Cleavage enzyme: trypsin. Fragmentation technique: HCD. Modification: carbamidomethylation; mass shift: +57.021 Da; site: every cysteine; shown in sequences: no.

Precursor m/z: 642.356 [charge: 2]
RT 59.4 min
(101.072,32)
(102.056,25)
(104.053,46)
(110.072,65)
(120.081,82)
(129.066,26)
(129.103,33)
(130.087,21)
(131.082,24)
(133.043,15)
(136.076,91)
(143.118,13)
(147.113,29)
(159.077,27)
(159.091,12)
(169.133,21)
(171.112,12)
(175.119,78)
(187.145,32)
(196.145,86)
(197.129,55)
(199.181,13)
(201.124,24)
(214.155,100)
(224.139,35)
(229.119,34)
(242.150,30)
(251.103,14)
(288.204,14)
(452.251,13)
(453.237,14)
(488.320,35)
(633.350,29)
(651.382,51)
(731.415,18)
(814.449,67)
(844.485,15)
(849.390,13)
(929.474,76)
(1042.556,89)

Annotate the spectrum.
175.12 y1+; 288.20 y2+; 488.32 y4+; 651.38 y5+; 814.45 y6+; 929.47 y7+; 1042.56 y8+; 242.15 b2+; 224.14 b2-H2O+; 452.25 b4-H2O+; 453.24 b4-NH3+; 101.07 a1+; 214.16 a2+; 633.35 precursor-H2O++; 201.12 int SI; 229.12 int LD; 251.10 int YS; 136.08 Imm-Y

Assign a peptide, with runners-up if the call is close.
QILDYYSIIR [0.99]

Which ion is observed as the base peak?
The annotation at m/z 214.155 is a2+, which stands for the first 2 residues (QI), charge 1+, minus CO.

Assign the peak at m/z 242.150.
The annotation at m/z 242.150 is b2+, which stands for the first 2 residues (QI), charge 1+.